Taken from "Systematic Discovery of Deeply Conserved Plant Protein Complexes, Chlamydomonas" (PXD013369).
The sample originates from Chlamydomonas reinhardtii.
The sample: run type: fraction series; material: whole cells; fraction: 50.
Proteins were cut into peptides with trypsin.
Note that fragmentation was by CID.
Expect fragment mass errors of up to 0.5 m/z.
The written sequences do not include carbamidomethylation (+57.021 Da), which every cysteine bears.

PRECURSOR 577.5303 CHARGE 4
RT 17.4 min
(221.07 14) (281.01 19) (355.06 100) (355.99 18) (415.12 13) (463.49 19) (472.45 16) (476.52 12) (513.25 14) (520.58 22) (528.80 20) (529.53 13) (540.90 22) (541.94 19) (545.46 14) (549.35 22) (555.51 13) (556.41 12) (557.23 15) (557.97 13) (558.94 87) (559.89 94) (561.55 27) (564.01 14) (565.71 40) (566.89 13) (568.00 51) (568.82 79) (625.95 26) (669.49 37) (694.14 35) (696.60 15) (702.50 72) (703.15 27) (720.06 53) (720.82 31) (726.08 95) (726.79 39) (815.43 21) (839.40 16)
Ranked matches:
#1 MATEHGEITSAVVM[+15.9949]KDDKGGSK, probability 0.90
Molecular formula: C94H159N27O36S2
Error: +1.7 ppm
Observed mass: 2306.092 Da
Order not fixed by the main ion series: T3-I8, A11-V12, V13-K22
Fragment annotation: 540.90 = y10²⁺, 669.49 = y13²⁺, 720.06 = y14²⁺, 702.50 = y20³⁺, 726.08 = y21³⁺, 529.53 = b10²⁺, 415.12 = b4-H2O, 625.95 = y12²⁺ or y18³⁺